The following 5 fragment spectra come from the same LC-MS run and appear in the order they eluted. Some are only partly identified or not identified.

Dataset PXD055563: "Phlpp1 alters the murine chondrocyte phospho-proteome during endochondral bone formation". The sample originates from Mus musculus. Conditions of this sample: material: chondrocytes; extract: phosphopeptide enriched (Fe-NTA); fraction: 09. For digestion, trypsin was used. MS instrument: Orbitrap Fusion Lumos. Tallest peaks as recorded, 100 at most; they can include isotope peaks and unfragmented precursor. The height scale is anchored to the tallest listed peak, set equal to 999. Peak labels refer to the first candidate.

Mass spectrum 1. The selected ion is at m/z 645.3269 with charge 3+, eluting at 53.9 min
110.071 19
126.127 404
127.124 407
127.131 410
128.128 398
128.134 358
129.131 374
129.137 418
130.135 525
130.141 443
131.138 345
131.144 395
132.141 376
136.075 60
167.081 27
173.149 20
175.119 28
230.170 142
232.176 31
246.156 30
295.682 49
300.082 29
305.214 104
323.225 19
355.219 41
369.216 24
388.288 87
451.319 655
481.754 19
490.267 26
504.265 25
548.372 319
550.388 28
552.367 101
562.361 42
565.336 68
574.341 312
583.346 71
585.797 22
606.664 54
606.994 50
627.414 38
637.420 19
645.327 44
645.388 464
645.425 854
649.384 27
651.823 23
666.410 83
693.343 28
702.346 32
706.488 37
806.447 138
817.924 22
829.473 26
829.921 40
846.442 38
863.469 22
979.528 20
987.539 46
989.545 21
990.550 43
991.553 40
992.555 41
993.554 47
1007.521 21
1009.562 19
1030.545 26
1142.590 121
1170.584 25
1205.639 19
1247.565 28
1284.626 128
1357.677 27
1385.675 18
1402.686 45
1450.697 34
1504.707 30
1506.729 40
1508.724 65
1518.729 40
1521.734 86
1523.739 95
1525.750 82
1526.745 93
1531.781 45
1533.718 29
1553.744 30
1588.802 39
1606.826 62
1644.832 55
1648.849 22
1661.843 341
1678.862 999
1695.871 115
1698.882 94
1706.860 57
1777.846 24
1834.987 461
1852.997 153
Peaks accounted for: 126.127 (reporter) | 127.124 (reporter) | 127.131 (reporter) | 128.128 (reporter) | 128.134 (reporter) | 129.131 (reporter) | 129.137 (reporter) | 130.135 (reporter) | 130.141 (reporter) | 131.138 (reporter) | 131.144 (reporter) | 132.141 (reporter) | 136.075 (immonium Y) | 295.682 (b2++) | 305.214 (tag ion) | 369.216 (b3++) | 451.319 (y1+) | 504.265 (b7-H3PO4++) | 552.367 (y2+) | 562.361 (a2+) | 585.797 (b8-H3PO4++) | 645.327 (precursor+++) | 649.384 (y3-NH3+) | 666.410 (y3+) | 693.343 (b10-H3PO4++) | 806.447 (b4-H3PO4+) | 829.473 (y4+) | 863.469 (b5-H3PO4+) | 1007.521 (b7-H3PO4+) | 1030.545 (y7+) | 1170.584 (b8-H3PO4+) | 1284.626 (b9-H3PO4+) | 1385.675 (b10-H3PO4+)
Leading candidate: [TMTpro]-REFS[Phospho]GGSYNTK[TMTpro]
ID confidence: confident

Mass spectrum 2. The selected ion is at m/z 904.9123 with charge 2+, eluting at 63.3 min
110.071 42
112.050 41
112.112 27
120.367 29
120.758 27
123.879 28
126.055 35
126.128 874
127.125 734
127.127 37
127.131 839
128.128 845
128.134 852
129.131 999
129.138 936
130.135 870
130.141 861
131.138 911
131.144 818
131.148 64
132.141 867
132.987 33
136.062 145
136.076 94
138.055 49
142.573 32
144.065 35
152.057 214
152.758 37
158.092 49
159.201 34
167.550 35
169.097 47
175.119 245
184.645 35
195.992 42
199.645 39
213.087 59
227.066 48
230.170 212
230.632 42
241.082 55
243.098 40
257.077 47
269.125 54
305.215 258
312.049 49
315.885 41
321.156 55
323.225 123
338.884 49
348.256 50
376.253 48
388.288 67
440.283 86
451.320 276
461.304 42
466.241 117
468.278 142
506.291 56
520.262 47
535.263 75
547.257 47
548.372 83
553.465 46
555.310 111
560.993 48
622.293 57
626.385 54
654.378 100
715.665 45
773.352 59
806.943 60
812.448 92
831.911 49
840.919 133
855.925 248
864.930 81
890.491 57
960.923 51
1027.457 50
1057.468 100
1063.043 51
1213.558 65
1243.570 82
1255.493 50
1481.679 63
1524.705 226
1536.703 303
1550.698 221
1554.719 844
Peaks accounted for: 126.128 (reporter) | 127.125 (reporter) | 127.127 (reporter) | 127.131 (reporter) | 128.128 (reporter) | 128.134 (reporter) | 129.131 (reporter) | 129.138 (reporter) | 130.135 (reporter) | 130.141 (reporter) | 131.138 (reporter) | 131.144 (reporter) | 131.148 (reporter) | 132.141 (reporter) | 136.076 (immonium Y) | 158.092 (y1-NH3+) | 175.119 (y1+) | 305.215 (tag ion) | 321.156 (y2-NH3+) | 440.283 (a1+) | 466.241 (y4+) | 468.278 (b1+) | 535.263 (y5-H3PO4+) | 555.310 (b2+) | 622.293 (y6-H3PO4+) | 626.385 (a3+) | 654.378 (b3+) | 812.448 (b5+) | 855.925 (precursor-H3PO4++) | 1057.468 (y10-H3PO4+) | 1243.570 (y12-H3PO4+)
Leading candidate: [TMTpro]-YSVGTYNSS[Phospho]GAYR
ID confidence: fairly confident
Lower-ranked matches: [TMTpro]-YSVGTYNS[Phospho]SGAYR (doubtful)

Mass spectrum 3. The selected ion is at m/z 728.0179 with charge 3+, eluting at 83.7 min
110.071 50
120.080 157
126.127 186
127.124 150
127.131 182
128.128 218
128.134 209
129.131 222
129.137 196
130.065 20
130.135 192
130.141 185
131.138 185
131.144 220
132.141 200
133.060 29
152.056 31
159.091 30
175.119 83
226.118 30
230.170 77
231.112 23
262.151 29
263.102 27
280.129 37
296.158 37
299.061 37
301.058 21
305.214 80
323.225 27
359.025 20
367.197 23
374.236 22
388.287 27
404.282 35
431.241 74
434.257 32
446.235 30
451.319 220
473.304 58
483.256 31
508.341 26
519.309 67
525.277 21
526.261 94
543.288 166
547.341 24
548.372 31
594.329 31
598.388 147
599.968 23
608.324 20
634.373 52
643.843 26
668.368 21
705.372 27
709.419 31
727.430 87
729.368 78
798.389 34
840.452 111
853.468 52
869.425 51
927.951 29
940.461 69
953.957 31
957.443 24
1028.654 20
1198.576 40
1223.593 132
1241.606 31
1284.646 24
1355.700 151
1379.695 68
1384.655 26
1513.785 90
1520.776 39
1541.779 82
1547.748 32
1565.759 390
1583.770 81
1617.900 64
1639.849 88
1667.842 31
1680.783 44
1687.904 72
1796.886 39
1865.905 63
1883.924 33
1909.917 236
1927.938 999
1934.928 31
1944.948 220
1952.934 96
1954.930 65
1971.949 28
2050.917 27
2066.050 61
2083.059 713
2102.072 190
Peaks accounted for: 126.127 (reporter) | 127.124 (reporter) | 127.131 (reporter) | 128.128 (reporter) | 128.134 (reporter) | 129.131 (reporter) | 129.137 (reporter) | 130.135 (reporter) | 130.141 (reporter) | 131.138 (reporter) | 131.144 (reporter) | 132.141 (reporter) | 159.091 (immonium W) | 175.119 (y1+) | 262.151 (y2+) | 305.214 (tag ion) | 404.282 (b1+) | 431.241 (b5++) | 446.235 (y4+) | 519.309 (b2+) | 525.277 (y5-H2O+) | 526.261 (y5-NH3+) | 543.288 (y5+) | 608.324 (b8++) | 643.843 (b9++) | 705.372 (b4+) | 798.389 (y7-H3PO4+) | 869.425 (y8-H3PO4+) | 940.461 (y9-H3PO4+) | 1223.593 (y11-H3PO4+) | 1355.700 (b10-H3PO4+) | 1379.695 (y12-H3PO4+) | 1541.779 (b11-H3PO4+) | 1565.759 (y14-H3PO4+) | 1680.783 (y15-H3PO4+)
Leading candidate: [TMTpro]-VDGERPWAAS[Phospho]WPPSSR
ID confidence: confident

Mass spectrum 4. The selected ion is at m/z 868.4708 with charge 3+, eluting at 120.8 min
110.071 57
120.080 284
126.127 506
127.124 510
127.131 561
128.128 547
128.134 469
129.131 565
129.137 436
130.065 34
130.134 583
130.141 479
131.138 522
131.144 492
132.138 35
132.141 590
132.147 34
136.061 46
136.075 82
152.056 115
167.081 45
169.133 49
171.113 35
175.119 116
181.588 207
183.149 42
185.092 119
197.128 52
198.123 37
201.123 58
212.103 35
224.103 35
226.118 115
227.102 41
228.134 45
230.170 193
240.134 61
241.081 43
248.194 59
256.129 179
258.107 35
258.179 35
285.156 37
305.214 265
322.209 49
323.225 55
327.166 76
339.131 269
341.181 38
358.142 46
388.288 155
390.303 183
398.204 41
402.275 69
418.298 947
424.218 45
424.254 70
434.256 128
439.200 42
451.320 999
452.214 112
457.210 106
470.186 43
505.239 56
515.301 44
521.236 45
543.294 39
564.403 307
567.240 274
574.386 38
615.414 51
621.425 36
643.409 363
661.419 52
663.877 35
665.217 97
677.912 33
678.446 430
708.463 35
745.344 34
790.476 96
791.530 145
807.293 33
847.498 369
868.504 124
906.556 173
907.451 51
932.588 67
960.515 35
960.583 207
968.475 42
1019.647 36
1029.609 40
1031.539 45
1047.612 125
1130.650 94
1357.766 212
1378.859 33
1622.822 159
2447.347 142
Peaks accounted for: 120.080 (immonium F) | 126.127 (reporter) | 127.124 (reporter) | 127.131 (reporter) | 128.128 (reporter) | 128.134 (reporter) | 129.131 (reporter) | 129.137 (reporter) | 130.134 (reporter) | 130.141 (reporter) | 131.138 (reporter) | 131.144 (reporter) | 132.138 (reporter) | 132.141 (reporter) | 132.147 (reporter) | 171.113 (internal GI) | 198.123 (internal PQ-CO) | 201.123 (internal IS) | 226.118 (internal PQ) | 228.134 (internal IN) | 256.129 (internal TPG) | 305.214 (tag ion) | 390.303 (a1+) | 418.298 (b1+) | 451.320 (y1+) | 543.294 (internal PQFGI) | 564.403 (y2+) | 615.414 (a3+) | 643.409 (b3+) | 661.419 (y3-NH3+) | 665.217 (internal PGS[Phospho]DLD) | 678.446 (y3+) | 790.476 (b4+) | 791.530 (y4+) | 847.498 (b5+) | 906.556 (y5+) | 932.588 (a6+) | 960.583 (b6+) | 1019.647 (y6+) | 1029.609 (b7-H2O+) | 1047.612 (b7+) | 1130.650 (b8-H2O+) | 1357.766 (y10-H3PO4+)
Leading candidate: [TMTpro]-LPQFGISTPGS[Phospho]DLDINIK[TMTpro]
ID confidence: tentative
Lower-ranked matches: [TMTpro]-LPQFGIST[Phospho]PGSDLDINIK[TMTpro] (tentative)

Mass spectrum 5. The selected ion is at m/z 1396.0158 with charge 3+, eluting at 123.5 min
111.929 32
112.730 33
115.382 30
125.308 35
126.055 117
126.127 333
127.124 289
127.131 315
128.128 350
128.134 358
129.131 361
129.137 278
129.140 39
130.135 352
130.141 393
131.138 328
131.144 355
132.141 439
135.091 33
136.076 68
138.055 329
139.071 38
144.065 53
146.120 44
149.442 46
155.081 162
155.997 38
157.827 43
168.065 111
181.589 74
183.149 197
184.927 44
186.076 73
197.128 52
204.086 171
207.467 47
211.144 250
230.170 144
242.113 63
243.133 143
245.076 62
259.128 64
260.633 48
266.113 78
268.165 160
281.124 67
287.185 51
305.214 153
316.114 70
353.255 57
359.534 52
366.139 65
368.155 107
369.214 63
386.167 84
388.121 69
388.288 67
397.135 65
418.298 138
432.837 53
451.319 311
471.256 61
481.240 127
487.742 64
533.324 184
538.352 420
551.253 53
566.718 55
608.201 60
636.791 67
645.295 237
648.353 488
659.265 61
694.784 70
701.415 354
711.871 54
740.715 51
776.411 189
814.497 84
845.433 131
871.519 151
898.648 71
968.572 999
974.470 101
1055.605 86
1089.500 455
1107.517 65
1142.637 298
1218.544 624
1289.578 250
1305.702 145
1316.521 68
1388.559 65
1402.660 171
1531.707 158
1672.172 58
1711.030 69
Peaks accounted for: 126.127 (reporter) | 127.124 (reporter) | 127.131 (reporter) | 128.128 (reporter) | 128.134 (reporter) | 129.131 (reporter) | 129.137 (reporter) | 129.140 (reporter) | 130.135 (reporter) | 130.141 (reporter) | 131.138 (reporter) | 131.144 (reporter) | 132.141 (reporter) | 136.076 (immonium Y) | 155.081 (internal GP) | 183.149 (internal PL-CO) | 211.144 (internal PL) | 242.113 (internal PGS) | 243.133 (internal LE) | 245.076 (internal ED) | 268.165 (internal GPL) | 305.214 (tag ion) | 316.114 (internal DEA) | 386.167 (internal PGSGS) | 418.298 (b1+) | 451.319 (y1+) | 533.324 (b2+) | 538.352 (y2+) | 648.353 (b3+) | 701.415 (y3+) | 776.411 (b4+) | 814.497 (y4+) | 845.433 (b5-H3PO4+) | 871.519 (y5+) | 968.572 (y6+) | 974.470 (b6-H3PO4+) | 1055.605 (y7+) | 1089.500 (b7-H3PO4+) | 1142.637 (y8+) | 1218.544 (b8-H3PO4+) | 1289.578 (b9-H3PO4+) | 1305.702 (y9+) | 1316.521 (b8+) | 1402.660 (b10-H3PO4+) | 1531.707 (b11-H3PO4+)
Leading candidate: [TMTpro]-LDDQS[Phospho]EDEALELEGPLIMPGSGSIYSSPGLYSK[TMTpro]
ID confidence: confident